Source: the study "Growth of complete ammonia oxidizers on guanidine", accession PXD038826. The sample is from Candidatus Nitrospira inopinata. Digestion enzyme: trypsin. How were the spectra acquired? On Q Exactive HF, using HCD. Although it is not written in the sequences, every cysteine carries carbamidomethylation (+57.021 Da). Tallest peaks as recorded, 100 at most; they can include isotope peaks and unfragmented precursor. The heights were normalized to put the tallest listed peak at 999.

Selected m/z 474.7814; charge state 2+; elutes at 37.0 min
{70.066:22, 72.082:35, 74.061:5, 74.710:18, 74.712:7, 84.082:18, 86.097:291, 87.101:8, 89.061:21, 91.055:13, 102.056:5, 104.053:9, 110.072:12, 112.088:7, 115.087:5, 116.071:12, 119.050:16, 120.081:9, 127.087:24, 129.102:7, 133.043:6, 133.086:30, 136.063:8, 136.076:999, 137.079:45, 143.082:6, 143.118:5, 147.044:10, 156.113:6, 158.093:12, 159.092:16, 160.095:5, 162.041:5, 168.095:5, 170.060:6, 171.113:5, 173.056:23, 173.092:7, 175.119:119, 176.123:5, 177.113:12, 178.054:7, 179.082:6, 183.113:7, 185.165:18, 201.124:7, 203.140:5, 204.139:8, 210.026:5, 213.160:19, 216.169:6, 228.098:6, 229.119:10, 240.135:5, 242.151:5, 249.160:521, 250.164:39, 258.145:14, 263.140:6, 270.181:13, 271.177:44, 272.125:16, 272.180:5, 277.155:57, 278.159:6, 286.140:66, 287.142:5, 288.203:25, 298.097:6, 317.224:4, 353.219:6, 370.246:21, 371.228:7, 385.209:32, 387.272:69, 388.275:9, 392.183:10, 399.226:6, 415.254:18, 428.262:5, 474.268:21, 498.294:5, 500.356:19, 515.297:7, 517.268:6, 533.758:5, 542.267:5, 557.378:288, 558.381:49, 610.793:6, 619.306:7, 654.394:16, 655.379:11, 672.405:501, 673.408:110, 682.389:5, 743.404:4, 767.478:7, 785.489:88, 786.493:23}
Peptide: YLDGIVIR (very high)
Modifications: none
Theoretical neutral mass: 947.5440 Da
Precursor error: +4.5 ppm
Bonds covered: 7 of 7
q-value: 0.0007
Source protein: Ornithine carbamoyltransferase (argF, A0A0S4KX58)
Position in protein: 109-116
Order not shown by the fragments: none
Labelled peaks: 72.082: immonium V; 86.097: immonium L/I; 87.101: immonium L/I+i; 112.088: immonium R-17; 136.076: immonium Y; 137.079: immonium Y+i; 143.118: int. GI-28; 158.093: y1-17; 171.113: int. GI; 173.056: int. DG; 175.119: y1; 176.123: y1+i; 185.165: int. IV-28; 201.124: int. LD-28; 213.160: int. IV; 229.119: int. LD; 249.160: a2; 250.164: a2+i; 270.181: int. GIV; 271.177: y2-17; 272.180: y2-17+i; 277.155: b2; 278.159: b2+i; 286.140: int. LDG; 287.142: int. LDG+i; 288.203: y2; 370.246: y3-17; 385.209: int. DGIV; 387.272: y3; 388.275: y3+i; 392.183: b3; 399.226: int. LDGI; 500.356: y4; 557.378: y5; 558.381: y5+i; 654.394: y6-18; 655.379: y6-17; 672.405: y6; 673.408: y6+i; 767.478: y7-18; 785.489: y7; 786.493: y7+i